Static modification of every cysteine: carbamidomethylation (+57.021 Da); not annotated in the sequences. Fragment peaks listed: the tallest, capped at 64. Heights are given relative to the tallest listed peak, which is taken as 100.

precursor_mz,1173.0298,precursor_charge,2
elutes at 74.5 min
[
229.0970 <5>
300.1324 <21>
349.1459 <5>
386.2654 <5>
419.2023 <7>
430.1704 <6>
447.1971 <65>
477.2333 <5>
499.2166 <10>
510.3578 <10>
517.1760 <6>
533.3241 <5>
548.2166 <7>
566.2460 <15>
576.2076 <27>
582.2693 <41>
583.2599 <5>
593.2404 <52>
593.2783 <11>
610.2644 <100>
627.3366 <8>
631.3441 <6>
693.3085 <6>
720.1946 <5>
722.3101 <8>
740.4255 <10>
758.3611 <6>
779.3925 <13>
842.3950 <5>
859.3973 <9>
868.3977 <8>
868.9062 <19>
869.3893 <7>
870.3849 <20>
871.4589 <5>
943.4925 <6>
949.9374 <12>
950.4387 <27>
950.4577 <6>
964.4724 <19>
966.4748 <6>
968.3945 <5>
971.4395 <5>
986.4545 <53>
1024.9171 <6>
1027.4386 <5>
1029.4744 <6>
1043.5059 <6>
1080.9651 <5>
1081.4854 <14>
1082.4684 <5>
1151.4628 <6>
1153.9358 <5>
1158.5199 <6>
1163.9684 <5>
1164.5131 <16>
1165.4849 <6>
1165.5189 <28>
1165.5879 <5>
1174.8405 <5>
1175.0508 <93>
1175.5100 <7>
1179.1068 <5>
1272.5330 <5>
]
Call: IAILVDDMADTCGTFECASQK, good, 90%
PTMs: only the fixed ones
Chemical formula: C97H157N25O36S3
Theoretical neutral mass: 2344.0385 Da
Error: +2.8 ppm
Share of listed intensity explained: 8%
Fragment annotation:
- 510.36: b5+
- 593.28: y5+
- 722.31: y6+
- 740.43: b7+
- 869.39: y7+
- 871.46: b8+
- 1027.44: y9+
- 1080.97: y19++
- 1164.51: precursor-NH3++

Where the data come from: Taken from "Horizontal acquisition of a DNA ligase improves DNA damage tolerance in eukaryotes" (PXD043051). Species of origin: Adineta vaga. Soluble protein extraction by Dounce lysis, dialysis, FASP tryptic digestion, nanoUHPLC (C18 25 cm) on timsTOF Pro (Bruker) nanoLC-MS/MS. The sample: material: whole animal soluble protein extract. Peptides were generated by digestion with trypsin. Data acquired on timsTOF Pro.